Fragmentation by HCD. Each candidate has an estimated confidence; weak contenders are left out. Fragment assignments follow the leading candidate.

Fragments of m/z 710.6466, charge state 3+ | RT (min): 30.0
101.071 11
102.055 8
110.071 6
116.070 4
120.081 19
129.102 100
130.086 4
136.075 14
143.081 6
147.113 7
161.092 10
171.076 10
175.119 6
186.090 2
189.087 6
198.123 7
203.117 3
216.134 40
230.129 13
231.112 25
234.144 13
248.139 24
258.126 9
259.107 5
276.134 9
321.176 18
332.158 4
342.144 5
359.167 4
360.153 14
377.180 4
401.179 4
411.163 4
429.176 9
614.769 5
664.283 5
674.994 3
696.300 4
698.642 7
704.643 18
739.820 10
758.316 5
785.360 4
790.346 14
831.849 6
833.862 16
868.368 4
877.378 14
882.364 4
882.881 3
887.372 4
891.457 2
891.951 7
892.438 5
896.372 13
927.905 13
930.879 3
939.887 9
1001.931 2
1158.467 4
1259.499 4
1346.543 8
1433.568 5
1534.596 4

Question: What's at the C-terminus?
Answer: Serine, written S.

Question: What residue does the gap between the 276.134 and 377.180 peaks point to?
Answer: Difference 101.046, in line with threonine (T) (residue mass 101.048).

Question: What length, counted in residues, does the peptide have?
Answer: Number of residues: 19.

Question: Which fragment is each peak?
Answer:
y2 +KS	234.14
y3 +S	321.18
y3²⁺	161.09
y7	785.36
y11²⁺	614.77
y12²⁺ +Y	696.30
y13²⁺ +S	739.82
y14²⁺ +T	790.35
y15²⁺ +S	833.86
y16²⁺ +S	877.38
y17²⁺ +T	927.91
b2 +QF	276.13
b3 +T	377.18
y2-H2O	216.13
y16-H2O²⁺	868.37
b2-H2O	258.13
b2-NH3	259.11
b3-H2O	359.17
b3-NH3	360.15
b12-H2O²⁺	664.28
b14-H2O²⁺	758.32
b15-H2O²⁺	831.85
b16-H2O²⁺	896.37
b17-H2O²⁺	939.89
a1	101.07
a2	248.14
precursor-H2O³⁺	704.64
int TS-H2O	171.08
int TS	189.09
imm. E	102.06
imm. F	120.08
imm. Y	136.08

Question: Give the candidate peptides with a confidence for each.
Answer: QFTSSTSYN[+0.9840]RGDSTFESKS
ID confidence: 99%